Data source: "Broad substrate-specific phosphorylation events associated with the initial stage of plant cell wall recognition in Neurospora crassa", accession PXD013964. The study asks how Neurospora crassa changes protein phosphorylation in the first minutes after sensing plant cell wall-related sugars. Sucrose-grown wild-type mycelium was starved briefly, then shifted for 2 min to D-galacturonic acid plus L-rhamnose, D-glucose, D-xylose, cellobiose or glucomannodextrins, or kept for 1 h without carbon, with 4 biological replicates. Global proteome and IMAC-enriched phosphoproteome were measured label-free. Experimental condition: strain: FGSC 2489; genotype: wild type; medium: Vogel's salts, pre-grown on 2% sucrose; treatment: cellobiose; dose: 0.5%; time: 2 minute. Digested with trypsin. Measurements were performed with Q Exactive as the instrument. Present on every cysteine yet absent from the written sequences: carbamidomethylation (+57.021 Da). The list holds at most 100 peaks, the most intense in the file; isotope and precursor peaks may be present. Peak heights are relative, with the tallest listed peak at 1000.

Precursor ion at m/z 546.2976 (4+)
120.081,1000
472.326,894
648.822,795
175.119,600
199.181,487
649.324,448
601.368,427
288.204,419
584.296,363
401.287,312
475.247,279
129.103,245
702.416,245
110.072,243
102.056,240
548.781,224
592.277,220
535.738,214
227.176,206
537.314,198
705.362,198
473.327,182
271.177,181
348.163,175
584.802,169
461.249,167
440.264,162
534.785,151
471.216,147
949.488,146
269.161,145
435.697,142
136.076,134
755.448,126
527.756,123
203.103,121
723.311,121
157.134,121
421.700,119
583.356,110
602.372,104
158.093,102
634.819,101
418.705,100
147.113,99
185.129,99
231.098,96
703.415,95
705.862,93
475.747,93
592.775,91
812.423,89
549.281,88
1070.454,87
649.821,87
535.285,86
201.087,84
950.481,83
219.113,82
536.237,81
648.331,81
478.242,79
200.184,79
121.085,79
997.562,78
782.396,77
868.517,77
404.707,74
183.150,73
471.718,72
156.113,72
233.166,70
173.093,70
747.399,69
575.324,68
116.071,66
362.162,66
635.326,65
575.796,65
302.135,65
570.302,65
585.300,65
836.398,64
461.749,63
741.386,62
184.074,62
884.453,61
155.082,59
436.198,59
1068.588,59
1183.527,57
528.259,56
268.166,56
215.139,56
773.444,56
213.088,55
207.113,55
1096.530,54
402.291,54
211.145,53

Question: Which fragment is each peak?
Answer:
175.119: y1 +R
288.204: y2 +L
401.287: y3 +I
472.326: y4 +A
601.368: y5 +E
702.416: y6 +T
227.176: b2 +IL
812.423: b7
949.488: b8 +H
475.247: b8++
548.781: b9++ +F
584.296: b10++ +A
648.822: b11++ +E
705.362: b12++ +L
158.093: y1-NH3
271.177: y2-NH3
583.356: y5-H2O
755.448: y7-H2O
997.562: y9-H2O
782.396: b14-H2O++
199.181: a2
155.082: internal AT-H2O
157.134: internal LA-CO
173.093: internal AT
185.129: internal LA
201.087: internal AE
203.103: internal TE-CO
213.088: internal TE-H2O
219.113: internal FA
231.098: internal TE
302.135: internal ATE
102.056: imm(E)
110.072: imm(H)
120.081: imm(F)
121.085: imm(F) 13C
200.184: a2 13C
402.291: y3 13C
473.327: y4 13C
475.747: b8++ 13C
549.281: b9++ 13C
584.802: b10++ 13C
585.300: b10++ 13C2
602.372: y5 13C
649.324: b11++ 13C
649.821: b11++ 13C2
703.415: y6 13C
705.862: b12++ 13C

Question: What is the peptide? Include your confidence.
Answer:
  ILAQDRDHFAELATEAILR: 0.99